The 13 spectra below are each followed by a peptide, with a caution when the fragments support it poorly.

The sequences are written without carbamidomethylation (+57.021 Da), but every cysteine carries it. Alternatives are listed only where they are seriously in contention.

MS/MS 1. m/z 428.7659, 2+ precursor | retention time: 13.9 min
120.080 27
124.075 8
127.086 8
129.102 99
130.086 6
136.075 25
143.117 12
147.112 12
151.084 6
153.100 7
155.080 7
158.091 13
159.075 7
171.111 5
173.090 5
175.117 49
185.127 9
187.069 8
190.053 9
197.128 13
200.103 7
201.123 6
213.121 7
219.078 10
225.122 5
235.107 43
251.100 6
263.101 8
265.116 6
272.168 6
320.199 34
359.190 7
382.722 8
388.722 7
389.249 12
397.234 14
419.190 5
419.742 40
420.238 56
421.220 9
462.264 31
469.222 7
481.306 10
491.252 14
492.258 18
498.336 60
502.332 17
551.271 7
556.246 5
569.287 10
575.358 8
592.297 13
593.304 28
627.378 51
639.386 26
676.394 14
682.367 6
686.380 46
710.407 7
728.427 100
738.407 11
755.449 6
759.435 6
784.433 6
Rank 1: KTEPLIR (0.75)
Neutral mass: 855.517 Da
Labelled peaks: y1-17 (158.091) | y1 (175.117) | b2-17 (213.121) | b3 (359.190) | y4-17 (481.306) | y4 (498.336) | y5 (627.378) | y6 (728.427)

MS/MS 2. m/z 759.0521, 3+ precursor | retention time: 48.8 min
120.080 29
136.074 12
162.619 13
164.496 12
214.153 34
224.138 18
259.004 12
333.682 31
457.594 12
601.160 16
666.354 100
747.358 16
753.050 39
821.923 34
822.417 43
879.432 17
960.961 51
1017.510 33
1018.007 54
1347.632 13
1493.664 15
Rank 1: QLIYDFRPSENFVPPEAPR (0.90)
Elemental formula: C105H155N27O30
Precursor error: -3.9 ppm
Intensity explained: 77%
Bonds covered: 5 of 18
Protein match: Ubiquitin carboxyl-terminal hydrolase usp-48 (usp-48, G5ECC7)
Neutral mass: 2274.134 Da
Labelled peaks: imm(F) (120.080) | imm(Y) (136.074) | a2 (214.153) | b2-18 (224.138) | y6^2+ (333.682) | y6 (666.354) | b12-17^2+ (747.358) | prec-18^3+ (753.050) | y14^2+ (821.923) | y15^2+ (879.432) | y16^2+ (960.961) | y17^2+ (1017.510) | y17^2+ 13C (1018.007)

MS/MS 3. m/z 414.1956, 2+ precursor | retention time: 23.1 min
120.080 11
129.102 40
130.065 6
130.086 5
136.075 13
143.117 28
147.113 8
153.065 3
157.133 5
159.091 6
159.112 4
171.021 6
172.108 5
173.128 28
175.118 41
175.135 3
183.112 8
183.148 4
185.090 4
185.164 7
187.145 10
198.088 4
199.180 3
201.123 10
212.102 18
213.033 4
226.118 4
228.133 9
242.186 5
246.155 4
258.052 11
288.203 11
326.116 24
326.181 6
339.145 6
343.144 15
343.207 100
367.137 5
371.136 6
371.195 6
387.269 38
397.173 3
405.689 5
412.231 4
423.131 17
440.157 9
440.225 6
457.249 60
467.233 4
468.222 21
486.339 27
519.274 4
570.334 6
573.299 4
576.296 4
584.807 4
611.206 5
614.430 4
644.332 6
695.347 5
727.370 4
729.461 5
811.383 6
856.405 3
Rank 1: not identified
Neutral mass: 826.377 Da

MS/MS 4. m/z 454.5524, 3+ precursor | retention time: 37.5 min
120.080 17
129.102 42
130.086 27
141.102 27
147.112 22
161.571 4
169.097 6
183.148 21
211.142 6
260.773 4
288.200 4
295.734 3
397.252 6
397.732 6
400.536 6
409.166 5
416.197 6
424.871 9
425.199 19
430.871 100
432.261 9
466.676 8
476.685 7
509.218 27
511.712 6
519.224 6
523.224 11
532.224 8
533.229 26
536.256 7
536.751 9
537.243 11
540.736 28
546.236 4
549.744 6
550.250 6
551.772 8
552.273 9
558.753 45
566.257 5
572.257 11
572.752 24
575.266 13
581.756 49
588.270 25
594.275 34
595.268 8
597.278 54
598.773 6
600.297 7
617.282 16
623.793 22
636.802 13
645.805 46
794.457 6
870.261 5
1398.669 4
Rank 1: no confident match
Neutral mass: 1360.635 Da

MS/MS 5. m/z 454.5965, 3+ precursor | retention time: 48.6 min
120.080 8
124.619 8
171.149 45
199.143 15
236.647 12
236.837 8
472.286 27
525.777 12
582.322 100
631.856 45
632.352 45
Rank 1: VVDENVIIHVPK (0.55)
Neutral mass: 1360.768 Da
Labelled peaks: a2 (171.149) | b2 (199.143) | y10^2+ (582.322) | y11^2+ (631.856) | y11^2+ 13C (632.352)

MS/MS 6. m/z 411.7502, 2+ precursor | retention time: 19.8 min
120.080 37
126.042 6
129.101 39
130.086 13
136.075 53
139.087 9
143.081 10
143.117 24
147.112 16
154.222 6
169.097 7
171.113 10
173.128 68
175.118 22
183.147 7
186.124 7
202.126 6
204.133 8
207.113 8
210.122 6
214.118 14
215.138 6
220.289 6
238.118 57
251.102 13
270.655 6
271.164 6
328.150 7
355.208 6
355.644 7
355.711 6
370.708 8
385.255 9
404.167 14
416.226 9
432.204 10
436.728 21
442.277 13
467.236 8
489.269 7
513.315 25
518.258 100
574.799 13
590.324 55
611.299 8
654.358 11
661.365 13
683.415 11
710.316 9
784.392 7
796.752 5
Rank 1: unknown
Neutral mass: 821.486 Da

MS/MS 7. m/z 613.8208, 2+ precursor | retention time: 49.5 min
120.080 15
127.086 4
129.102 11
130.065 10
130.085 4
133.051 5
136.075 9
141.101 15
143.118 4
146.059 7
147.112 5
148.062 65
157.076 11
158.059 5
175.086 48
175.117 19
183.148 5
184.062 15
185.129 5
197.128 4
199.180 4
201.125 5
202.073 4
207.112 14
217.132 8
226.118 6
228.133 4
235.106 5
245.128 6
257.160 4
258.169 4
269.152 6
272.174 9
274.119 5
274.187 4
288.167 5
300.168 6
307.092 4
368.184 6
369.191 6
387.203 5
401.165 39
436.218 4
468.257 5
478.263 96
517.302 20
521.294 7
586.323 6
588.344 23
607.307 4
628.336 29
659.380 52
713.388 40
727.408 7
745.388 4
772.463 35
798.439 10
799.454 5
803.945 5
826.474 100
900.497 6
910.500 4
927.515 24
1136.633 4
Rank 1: no reliable match
Neutral mass: 1225.627 Da

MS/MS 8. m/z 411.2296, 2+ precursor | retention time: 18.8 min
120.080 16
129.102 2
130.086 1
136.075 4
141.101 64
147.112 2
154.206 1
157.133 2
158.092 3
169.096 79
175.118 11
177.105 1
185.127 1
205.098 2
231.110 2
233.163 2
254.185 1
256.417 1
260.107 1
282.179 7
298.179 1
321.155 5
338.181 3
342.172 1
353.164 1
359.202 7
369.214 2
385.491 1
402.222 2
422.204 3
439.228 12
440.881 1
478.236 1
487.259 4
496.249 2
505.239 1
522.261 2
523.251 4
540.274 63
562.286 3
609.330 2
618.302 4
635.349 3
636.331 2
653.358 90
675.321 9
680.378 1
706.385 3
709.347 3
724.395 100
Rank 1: no peptide assigned
Neutral mass: 820.445 Da

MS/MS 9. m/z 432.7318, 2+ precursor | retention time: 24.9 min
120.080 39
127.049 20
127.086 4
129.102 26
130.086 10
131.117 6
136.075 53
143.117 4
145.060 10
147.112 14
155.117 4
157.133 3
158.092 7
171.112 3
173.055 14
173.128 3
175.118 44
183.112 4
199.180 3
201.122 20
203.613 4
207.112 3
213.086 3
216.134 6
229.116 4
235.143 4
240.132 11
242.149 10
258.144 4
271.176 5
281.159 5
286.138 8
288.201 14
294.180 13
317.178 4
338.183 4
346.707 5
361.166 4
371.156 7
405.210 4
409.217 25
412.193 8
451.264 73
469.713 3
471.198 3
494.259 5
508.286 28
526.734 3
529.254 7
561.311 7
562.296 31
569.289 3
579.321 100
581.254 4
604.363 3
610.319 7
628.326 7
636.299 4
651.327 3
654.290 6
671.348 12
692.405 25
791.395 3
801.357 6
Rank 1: GDIQYLR (0.90)
Elemental formula: C38H61N11O12
Precursor error: -1.2 ppm
Intensity explained: 55%
Bonds covered: 5 of 6
Protein match: FHA domain-containing protein (edc-4, A0A8S4QCB9)
Neutral mass: 863.449 Da
Labelled peaks: imm(Y) (136.075) | a2 (145.060) | y1-17 (158.092) | b2 (173.055) | y1 (175.118) | DI-28 internal (201.122) | DI internal (229.116) | IQ internal (242.149) | a3 (258.144) | y2-17 (271.176) | b3 (286.138) | y2 (288.201) | y5^2+ (346.707) | IQY internal (405.210) | y3 (451.264) | y4-18 (561.311) | y4-17 (562.296) | y4 (579.321) | y5 (692.405)

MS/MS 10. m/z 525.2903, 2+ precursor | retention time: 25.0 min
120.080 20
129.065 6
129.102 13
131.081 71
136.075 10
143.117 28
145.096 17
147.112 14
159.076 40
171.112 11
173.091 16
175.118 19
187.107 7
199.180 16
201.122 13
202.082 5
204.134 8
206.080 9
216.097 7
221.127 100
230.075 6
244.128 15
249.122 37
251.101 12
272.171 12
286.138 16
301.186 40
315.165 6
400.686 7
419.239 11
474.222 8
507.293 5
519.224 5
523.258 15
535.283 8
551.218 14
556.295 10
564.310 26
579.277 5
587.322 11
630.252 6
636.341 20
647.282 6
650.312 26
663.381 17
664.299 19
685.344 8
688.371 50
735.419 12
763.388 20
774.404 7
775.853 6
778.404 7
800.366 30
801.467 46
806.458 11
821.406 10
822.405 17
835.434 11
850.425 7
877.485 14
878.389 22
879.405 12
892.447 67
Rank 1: TAAAVLYANR (0.90)
Elemental formula: C46H76N14O14
Precursor error: -0.5 ppm
Intensity explained: 12%
Bonds covered: 6 of 9
Protein match: Nucleotidyl transferase domain-containing protein (CELE_Y47D9A.1, Q9N4V3)
Neutral mass: 1048.566 Da
Labelled peaks: imm(Y) (136.075) | a2 (145.096) | b2 (173.091) | y1 (175.118) | b3 (244.128) | b4 (315.165) | y4 (523.258) | y5 (636.341) | y6 (735.419) | y8 (877.485)

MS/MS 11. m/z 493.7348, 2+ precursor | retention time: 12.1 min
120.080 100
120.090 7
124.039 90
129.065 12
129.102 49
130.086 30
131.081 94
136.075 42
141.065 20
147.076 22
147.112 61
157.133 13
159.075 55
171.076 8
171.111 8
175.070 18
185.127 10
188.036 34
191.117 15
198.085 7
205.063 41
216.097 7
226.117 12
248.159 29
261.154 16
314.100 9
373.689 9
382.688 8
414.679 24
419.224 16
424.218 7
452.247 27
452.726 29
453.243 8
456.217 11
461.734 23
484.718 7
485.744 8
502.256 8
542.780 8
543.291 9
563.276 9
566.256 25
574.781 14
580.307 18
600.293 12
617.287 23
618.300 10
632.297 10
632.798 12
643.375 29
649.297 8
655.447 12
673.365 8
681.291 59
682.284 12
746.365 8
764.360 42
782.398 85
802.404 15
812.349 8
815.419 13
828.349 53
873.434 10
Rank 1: GM[+15.9949]TTQGFTK (0.90)
Elemental formula: C41H67N11O15S
Precursor error: +1.2 ppm
Intensity explained: 33%
Bonds covered: 5 of 8
Protein match: Dipeptidyl Peptidase Four (IV) family (dpf-3, H2KZK7)
Neutral mass: 985.455 Da
Labelled peaks: imm(F) (120.080) | y1-18 (129.102) | y1-17 (130.086) | b2-64 (141.065) | y1 (147.112) | b2 (205.063) | y2 (248.159) | y4 (452.247) | y8-18^2+ (456.217) | prec-64^2+ (461.734) | y5-17 (563.276) | y5 (580.307) | y7 (782.398)

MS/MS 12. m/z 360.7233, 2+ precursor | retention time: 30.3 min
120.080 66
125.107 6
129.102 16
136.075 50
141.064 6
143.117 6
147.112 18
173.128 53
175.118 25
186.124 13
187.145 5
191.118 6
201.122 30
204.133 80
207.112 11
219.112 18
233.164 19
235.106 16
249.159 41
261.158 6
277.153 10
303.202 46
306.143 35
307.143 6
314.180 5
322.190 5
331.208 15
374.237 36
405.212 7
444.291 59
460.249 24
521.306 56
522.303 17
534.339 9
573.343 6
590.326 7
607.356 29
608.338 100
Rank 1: no reliable match
Neutral mass: 719.432 Da

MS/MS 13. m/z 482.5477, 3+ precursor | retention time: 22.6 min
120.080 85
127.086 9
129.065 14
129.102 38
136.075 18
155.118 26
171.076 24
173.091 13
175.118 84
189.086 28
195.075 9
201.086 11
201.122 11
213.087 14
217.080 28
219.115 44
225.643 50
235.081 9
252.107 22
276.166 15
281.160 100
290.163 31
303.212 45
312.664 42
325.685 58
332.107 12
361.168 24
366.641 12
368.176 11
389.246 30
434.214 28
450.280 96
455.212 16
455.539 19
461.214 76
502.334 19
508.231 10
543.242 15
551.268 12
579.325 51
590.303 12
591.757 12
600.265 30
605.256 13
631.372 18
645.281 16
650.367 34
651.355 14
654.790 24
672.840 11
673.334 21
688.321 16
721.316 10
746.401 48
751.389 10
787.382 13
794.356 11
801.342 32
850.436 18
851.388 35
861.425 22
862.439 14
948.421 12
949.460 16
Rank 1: no confident match
Neutral mass: 1444.621 Da

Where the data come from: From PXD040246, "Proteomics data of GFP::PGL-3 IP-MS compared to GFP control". Sample organism: Caenorhabditis elegans. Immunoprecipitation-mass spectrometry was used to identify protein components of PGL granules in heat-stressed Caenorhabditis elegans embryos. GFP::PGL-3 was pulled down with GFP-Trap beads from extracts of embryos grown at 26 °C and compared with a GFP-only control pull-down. Experimental condition: material: embryos; treatment: heat stress (26 °C); extract: GFP-Trap immunoprecipitation. Protein digestion was performed with trypsin. Acquired on Orbitrap Exploris 480 with HCD.